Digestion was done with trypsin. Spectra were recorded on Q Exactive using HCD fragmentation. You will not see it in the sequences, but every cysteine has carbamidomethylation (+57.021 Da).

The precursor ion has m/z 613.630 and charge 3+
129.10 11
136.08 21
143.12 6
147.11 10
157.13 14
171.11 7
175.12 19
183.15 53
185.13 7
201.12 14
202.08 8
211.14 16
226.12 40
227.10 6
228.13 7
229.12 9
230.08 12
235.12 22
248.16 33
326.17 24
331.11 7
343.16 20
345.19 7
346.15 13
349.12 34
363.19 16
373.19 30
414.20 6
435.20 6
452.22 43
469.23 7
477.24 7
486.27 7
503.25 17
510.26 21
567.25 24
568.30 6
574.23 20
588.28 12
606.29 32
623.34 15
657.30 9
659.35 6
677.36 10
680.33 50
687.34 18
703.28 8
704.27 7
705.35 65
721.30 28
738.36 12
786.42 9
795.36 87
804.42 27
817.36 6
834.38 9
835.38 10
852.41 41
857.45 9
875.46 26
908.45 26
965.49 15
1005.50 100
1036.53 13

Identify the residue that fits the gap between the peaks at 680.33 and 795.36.
The spacing of 115.03 matches aspartate (D), whose residue mass is 115.03.

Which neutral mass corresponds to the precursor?
M = (m/z − 1.00728) × 3 = 1837.868 Da.

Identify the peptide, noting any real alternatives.
NSM[+15.9949]PQFLPIDIDNYR [99%]

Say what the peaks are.
136.08,immonium Y
175.12,y1
183.15,internal LP-CO
201.12,internal ID-CO
202.08,b2
211.14,internal LP
226.12,internal PQ
229.12,internal ID
230.08,internal DN
326.17,internal PID
331.11,b3-H2O
343.16,internal IDN
349.12,b3
373.19,internal PQF
435.20,y3-NH3
452.22,y3
486.27,internal PQFL
503.25,y8²⁺
567.25,y4
574.23,b5
657.30,b6-CH4SO
680.33,y5
703.28,b6-H2O
704.27,b6-NH3
721.30,b6
795.36,y6
817.36,b7-NH3
834.38,b7
908.45,y7
1005.50,y8

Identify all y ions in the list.
y1, y3, y4, y5, y6, y7 and y8.

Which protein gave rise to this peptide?
Type IV pilus assembly protein PilM (Cthe_0656, A3DD62, Acetivibrio thermocellus), residues 109 to 123.